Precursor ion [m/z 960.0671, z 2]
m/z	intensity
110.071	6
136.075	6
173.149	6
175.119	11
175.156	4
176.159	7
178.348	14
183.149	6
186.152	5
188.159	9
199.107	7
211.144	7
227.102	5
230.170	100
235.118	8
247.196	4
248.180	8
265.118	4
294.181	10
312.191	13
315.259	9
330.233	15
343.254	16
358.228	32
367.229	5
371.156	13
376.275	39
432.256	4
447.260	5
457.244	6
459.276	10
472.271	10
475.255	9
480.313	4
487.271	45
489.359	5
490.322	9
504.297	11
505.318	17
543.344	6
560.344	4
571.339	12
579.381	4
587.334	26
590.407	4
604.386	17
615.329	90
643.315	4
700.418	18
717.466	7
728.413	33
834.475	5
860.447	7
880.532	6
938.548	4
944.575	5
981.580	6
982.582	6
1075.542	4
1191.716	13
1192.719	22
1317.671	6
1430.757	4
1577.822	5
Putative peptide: (tmt)-QEQIPLTYIVEK(tmt) [0.85] or (tmt)-QEQIPLTYVLEK(tmt) [0.15]
Different peptides fit this precursor.
Elemental formula: C83[13C]8H149N17[15N]2O25 | Monoisotopic mass: 1918.1181 Da | Mass error: +0.8 ppm | Protein match: Metalloendopeptidase OMA1, mitochondrial (OMA1, Q96E52) | Residues: 509-520 | Taxon: Homo sapiens | Order taken from the database: P5-L6
What each peak is (first sequence): 136.075 (immonium Y), 183.149 (int IP-CO), 211.144 (int IP), 230.170 (tag ion), 265.118 (int TY), 294.181 (int PLT-H2O), 312.191 (int PLT), 330.233 (a1), 358.228 (b1), 376.275 (y1), 459.276 (a2), 475.255 (int PLTY), 487.271 (b2), 505.318 (y2), 587.334 (a3), 604.386 (y3), 615.329 (b3), 700.418 (a4), 717.466 (y4), 728.413 (b4), 880.532 (y5), 938.548 (b6), 981.580 (y6), 982.582 (y6 isotope), 1191.716 (y8)

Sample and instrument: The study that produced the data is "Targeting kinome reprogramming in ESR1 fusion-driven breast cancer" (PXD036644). Organisms in this study: Homo sapiens and Mus musculus. Peptides were generated by digestion with trypsin. Fragmentation by HCD; spectra measured on LTQ Orbitrap.